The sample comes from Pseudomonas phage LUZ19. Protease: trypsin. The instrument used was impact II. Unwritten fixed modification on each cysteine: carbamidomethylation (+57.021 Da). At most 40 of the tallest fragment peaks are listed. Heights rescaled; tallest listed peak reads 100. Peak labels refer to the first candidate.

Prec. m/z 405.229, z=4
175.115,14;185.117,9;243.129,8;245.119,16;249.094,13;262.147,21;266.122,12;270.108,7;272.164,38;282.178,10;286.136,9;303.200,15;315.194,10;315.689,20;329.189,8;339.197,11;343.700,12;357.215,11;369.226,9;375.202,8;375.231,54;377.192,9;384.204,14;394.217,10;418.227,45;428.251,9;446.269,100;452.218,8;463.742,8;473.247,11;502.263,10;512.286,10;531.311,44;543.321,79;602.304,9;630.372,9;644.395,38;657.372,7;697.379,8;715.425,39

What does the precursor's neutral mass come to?
1616.887 Da, from (m/z − 1.00728) × 4.

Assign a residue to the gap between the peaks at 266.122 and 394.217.
Here the gap is 128.095, a match for lysine (K) with its residue mass of 128.095.

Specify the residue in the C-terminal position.
Arginine [R].

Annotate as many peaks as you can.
{"175.115": "y1+", "262.147": "y2+", "375.231": "y3+", "446.269": "y4+", "543.321": "y5+", "272.164": "y5++", "357.215": "y7++", "266.122": "b2+", "394.217": "b3+", "245.119": "y2-NH3+", "463.742": "y9-NH3++", "249.094": "b2-NH3+", "377.192": "b3-NH3+", "657.372": "b6-H2O+", "329.189": "b6-H2O++", "282.178": "PAI internal", "339.197": "GLPA internal"}

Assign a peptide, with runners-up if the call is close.
  QHKPAIETGLPALSR (confidence 0.99)